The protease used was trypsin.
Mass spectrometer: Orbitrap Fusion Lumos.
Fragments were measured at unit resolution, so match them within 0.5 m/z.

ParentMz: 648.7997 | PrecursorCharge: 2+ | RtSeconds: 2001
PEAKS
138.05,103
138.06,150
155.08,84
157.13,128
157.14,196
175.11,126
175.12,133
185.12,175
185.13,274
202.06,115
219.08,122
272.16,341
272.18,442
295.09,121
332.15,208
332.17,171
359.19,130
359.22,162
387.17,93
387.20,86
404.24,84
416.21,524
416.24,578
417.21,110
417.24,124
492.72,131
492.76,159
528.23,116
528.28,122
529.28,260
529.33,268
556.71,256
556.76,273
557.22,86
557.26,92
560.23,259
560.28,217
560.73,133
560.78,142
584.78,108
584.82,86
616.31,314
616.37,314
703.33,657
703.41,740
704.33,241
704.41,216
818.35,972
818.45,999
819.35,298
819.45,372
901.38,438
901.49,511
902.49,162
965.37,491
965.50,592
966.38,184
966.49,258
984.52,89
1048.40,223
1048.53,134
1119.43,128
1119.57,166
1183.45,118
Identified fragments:
  175.12 y1 +R
  272.18 y2 +P
  359.22 y3 +S
  416.24 y4 +G
  529.33 y5 +L
  616.37 y6 +S
  703.41 y7 +S
  818.45 y8 +D
  965.50 y9 +M[Oxidation]
  556.76 y10^2+ +M[Oxidation]
  1183.45 y11 +A
  185.13 b2 +IA
  332.15 b3 +M[Oxidation]
  157.13 a2 or y1-H2O
  417.21 y4 13C
  704.33 y7 13C
  819.35 y8 13C
  966.38 y9 13C
Match: IAM[Oxidation]M[Oxidation]DSSLGSPR (prob. 0.99)
Calculated mass: 1295.5850 Da | Error: -0.1 ppm | Share of listed intensity explained: 38% | Bond coverage: 11 of 11 | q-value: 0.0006 | Stretches of unproven order: none